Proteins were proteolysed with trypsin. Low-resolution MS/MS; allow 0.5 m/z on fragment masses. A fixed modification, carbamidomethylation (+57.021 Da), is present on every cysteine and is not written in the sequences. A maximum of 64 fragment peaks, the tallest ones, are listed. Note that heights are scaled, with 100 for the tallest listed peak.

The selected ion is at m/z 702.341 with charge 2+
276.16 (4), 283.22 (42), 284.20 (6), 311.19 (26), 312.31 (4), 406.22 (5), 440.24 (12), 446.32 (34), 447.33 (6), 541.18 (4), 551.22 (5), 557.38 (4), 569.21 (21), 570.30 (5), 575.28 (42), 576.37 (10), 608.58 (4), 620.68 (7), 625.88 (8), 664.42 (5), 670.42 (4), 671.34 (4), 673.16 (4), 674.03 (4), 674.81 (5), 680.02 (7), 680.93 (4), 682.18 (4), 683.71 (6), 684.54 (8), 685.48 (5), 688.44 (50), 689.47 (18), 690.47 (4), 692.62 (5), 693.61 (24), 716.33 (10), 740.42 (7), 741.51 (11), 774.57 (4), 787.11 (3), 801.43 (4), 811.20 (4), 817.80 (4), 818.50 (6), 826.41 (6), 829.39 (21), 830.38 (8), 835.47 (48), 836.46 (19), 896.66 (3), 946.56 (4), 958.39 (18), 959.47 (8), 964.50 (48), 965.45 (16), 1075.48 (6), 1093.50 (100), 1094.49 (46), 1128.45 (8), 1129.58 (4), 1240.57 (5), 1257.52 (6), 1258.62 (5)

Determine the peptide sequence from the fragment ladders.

The precursor at m/z 702.341, charge 2+, has a neutral mass of 1402.667 Da.

The y-ion series, read from the C-terminus, with a start of 19.018 (water plus a proton):
y2 276.16: +257.14 = possibly A + W, or C(+57.02) + P, or E + K/Q, or R + T (order not shown)
y4 446.32: +170.16 = possibly A + V, or G + L/I (order not shown)
y5 575.28: +128.96 = E
y6 688.44: +113.16 = L/I
y7 835.47: +147.03 = F
y8 964.50: +129.03 = E
y9 1093.50: +129.00 = E
Gap between the last y ion and the whole peptide (MH+): 310.17 = possibly F + Y, or M(+15.99) + Y (order not shown)

For the b series, read from the N-terminus and start from a proton (1.007):
b2 311.19: +310.18 = possibly F + Y, or M(+15.99) + Y (order not shown)
b3 440.24: +129.05 = E
b4 569.21: +128.97 = E
b5 716.33: +147.12 = F
b6 829.39: +113.06 = L/I
b7 958.39: +129.00 = E
b9 1128.45: +170.06 = possibly A + V, or G + L/I (order not shown)
b10 1257.52: +129.07 = E
Taking water and the last b ion from MH+ leaves 128.14 = K/Q

Reading, N- to C-terminus: {310.18}EEFLE{170.06}E(K/Q) (unresolved stretches are given as masses). L = Leu or Ile.

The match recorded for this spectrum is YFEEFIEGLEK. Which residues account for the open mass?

- YF: calculated 310.132, observed 310.18
- GL: calculated 170.106, observed 170.06
Peptide mass: 1402.666 Da (calculated).

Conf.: 99%
What each peak is: y2 at 276.16, a2 at 283.22, b2 at 311.19, b3 at 440.24, y4 at 446.32, y4 iso1 at 447.33, a4 at 541.18, b4-H2O at 551.22, y5-H2O at 557.38, b4 at 569.21, b4 iso1 at 570.30, y5 at 575.28, y5 iso1 at 576.37, y6-H2O at 670.42, y6 at 688.44, y6 iso1 at 689.47, prec-H2O 2+ at 693.61, b5 at 716.33, a6 at 801.43, y7-NH3 at 818.50, b6 at 829.39, b6 iso1 at 830.38, y7 at 835.47, y7 iso1 at 836.46, y8-H2O at 946.56, b7 at 958.39, b7 iso1 at 959.47, y8 at 964.50, y8 iso1 at 965.45, y9-H2O at 1075.48, y9 at 1093.50, y9 iso1 at 1094.49, b9 at 1128.45, b9 iso1 at 1129.58, b10 at 1257.52, b10 iso1 at 1258.62